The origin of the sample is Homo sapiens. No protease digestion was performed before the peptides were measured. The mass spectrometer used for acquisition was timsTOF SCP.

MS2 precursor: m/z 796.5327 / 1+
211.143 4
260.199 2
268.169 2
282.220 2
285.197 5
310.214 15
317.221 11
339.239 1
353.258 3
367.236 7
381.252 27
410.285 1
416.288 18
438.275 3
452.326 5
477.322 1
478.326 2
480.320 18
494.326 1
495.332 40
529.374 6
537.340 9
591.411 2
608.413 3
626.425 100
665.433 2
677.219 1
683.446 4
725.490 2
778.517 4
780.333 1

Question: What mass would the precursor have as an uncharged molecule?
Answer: The m/z less the proton mass (1.00728), all multiplied by 1, is 795.525 Da.

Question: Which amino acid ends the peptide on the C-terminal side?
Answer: That is leucine or isoleucine (L/I).

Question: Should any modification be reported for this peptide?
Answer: None.

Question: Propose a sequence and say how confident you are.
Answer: AVPLVGKL
Confidence: 99%
Competing matches: none

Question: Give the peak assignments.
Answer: {"211.143": "internal PL", "260.199": "y2", "268.169": "b3", "285.197": "internal VGK", "310.214": "internal VPL", "317.221": "y3", "353.258": "a4", "367.236": "internal PLVG", "381.252": "b4", "416.288": "y4", "452.326": "a5", "480.320": "b5", "495.332": "internal PLVGK", "529.374": "y5", "537.340": "b6", "626.425": "y6", "665.433": "b7", "725.490": "y7", "778.517": "precursor-H2O"}

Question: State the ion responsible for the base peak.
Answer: m/z 626.425 is due to y6, that is, the last 6 residues (PLVGKL), charge 1+.

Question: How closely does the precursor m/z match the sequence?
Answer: A theoretical m/z of 796.5291 puts the error at +4.5 ppm.

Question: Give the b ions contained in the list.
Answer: b3, b4, b5, b6 and b7.

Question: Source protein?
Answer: Derlin-1 (DERL1, Q9BUN8), residues 24 to 31.